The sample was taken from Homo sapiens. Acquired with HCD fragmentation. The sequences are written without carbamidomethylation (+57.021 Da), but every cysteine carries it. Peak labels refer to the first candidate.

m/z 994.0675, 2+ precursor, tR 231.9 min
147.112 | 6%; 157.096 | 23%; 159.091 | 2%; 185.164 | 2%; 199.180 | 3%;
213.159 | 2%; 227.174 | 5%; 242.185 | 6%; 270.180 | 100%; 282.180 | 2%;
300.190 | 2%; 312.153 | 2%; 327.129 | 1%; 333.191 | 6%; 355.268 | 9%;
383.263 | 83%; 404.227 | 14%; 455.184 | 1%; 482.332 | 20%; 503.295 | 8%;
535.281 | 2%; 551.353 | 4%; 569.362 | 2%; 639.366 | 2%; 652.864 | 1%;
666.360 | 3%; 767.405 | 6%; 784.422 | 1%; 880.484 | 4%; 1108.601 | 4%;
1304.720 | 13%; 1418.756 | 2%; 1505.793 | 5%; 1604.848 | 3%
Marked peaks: b2 at 270.180 | b3 at 383.263 | b1 at 157.096 | b4 at 482.332 | y3 at 404.227 | y11 at 1304.720 | a3 at 355.268 | y4 at 503.295 | y2 at 333.191 | y6 at 767.405 | y1 at 147.112 | a2 at 242.185 | y13 at 1505.793 | internal-LI at 227.174 | y7 at 880.484 | b5-H2O at 551.353 | y9 at 1108.601 | internal-LI-CO at 199.180 | y5 at 666.360 | y14 at 1604.848 | internal-PVD at 312.153 | y12 at 1418.756 | internal-IVS-H2O at 282.180 | b5 at 569.362 | internal-IV-CO at 185.164 | internal-IVS at 300.190 | internal-IV at 213.159 | immonium W at 159.091 | internal-PVDILT at 639.366 | y11^2 at 652.864
Peptide: [Carbamyl]-LLIVSNPVDILTYVAWK
Match confidence: fair, 70%
Close rivals: [Carbamyl]-LIIVSNPVDILTYVAWK - speculative, 30%